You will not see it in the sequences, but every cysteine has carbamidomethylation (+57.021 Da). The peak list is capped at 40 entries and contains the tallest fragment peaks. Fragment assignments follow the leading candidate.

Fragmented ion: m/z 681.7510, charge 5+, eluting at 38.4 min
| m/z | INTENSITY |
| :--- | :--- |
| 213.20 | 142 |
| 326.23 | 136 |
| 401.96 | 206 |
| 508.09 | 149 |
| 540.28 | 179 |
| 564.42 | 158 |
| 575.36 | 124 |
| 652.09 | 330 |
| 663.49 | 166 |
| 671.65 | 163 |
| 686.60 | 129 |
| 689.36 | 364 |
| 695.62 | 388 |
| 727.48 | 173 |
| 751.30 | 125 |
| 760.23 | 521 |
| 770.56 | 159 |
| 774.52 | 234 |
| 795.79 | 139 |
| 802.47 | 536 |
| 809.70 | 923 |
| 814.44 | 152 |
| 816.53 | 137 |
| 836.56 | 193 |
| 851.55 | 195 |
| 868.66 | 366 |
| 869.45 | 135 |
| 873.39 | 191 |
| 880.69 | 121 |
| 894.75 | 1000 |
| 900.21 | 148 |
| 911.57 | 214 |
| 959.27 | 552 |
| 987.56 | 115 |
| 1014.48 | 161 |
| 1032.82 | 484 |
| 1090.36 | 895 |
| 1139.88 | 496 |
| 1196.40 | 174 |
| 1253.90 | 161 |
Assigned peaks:
b8++: 401.96
b10++: 508.09
b15+++: 540.28
b11++: 564.42
b5: 575.36
b13++: 671.65
b7: 689.36
y11++: 695.62
y18+++: 727.48
y19+++ or y12++: 760.23
a8: 774.52
b8: 802.47
y22+++: 868.66
y15++ or b17++: 894.75
y16++: 959.27
b10: 1014.48
y17++: 1032.82
y18++: 1090.36
y19++: 1139.88
y20++: 1196.40
y21++: 1253.90
Best candidate: SHHNVGGLPDIVDFEGIVEPVRDLYKDEVR (prob. 90%)
Formula: C151H234N42O48
Monoisotopic mass: 3403.7161 Da
Mass error: +0.7 ppm
Backbone bonds with an ion: 11 of 29
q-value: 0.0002

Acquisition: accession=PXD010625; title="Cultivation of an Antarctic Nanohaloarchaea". Conditions of this sample: run type: fraction series; organism: Candidatus Nanohaloarchaeum antarcticus with Halorubrum lacusprofundi (enrichment co-culture); material: cells (whole cell protein extract); extract: SDS-PAGE gel slice, in-gel trypsin digest; fraction: gel slice 52-95 kDa. Digested with trypsin. Measurements were performed with Orbitrap Fusion Lumos as the instrument. Fragments were measured at unit resolution, so match them within 0.5 m/z.